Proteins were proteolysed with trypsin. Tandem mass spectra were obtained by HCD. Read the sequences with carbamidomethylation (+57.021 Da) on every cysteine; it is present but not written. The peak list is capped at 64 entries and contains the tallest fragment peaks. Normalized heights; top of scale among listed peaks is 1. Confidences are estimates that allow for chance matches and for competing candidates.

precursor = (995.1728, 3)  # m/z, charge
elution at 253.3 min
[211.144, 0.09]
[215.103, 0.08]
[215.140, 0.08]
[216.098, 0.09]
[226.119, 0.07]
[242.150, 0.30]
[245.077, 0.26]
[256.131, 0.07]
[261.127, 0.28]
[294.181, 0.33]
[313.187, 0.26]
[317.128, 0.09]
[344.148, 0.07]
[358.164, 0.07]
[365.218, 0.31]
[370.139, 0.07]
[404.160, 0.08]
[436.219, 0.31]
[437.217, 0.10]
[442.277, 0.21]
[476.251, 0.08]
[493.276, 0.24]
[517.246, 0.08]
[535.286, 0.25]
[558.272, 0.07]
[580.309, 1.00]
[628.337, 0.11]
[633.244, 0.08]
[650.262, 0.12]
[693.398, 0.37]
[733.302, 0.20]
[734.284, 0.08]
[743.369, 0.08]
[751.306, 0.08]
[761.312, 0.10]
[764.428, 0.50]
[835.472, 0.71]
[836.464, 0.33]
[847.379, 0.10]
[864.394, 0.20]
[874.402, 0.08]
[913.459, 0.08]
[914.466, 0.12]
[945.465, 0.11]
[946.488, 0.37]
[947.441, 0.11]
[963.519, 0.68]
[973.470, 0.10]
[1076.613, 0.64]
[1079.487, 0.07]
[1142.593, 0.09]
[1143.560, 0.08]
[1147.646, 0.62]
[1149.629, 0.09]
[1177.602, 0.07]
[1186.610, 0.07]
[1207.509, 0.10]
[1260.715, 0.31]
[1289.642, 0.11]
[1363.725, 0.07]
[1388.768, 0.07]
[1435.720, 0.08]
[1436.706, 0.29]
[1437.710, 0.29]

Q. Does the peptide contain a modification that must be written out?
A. Yes, it bears oxidation on M2.

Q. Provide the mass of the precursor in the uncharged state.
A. 2982.497 Da [(m/z − 1.00728) × 3].

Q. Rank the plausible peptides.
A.
  IM(ox)SGNMTLVDELSGMQLAIQAAISQAFK (0.95)

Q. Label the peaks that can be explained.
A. int VD (215.103); int TL (215.140); int SQ (216.098); int QL (242.150); int DE (245.077); b2 (261.127); y2 (294.181); int QLA (313.187); int GMQ (317.128); int VDE (344.148); y3 (365.218); int GNMT (404.160); y4-17 (476.251); y4 (493.276); y5 (580.309); b6 (650.262); y6 (693.398); b7-18 (733.302); b7-17 (734.284); b7 (751.306); y7 (764.428); y8 (835.472); b8 (864.394); y9-17 (946.488); y9 (963.519); y10 (1076.613); y11 (1147.646); y27^2 (1435.720)

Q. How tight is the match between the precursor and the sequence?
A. Expected m/z 995.1694; deviation +3.4 ppm.

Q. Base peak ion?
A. For m/z 580.309, the assignment is y5: the last 5 residues (SQAFK), charge 1+.

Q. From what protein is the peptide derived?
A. Protein LZIC (LZIC, Q8WZA0), residues 63 to 90.

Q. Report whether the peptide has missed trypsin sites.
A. No site was missed.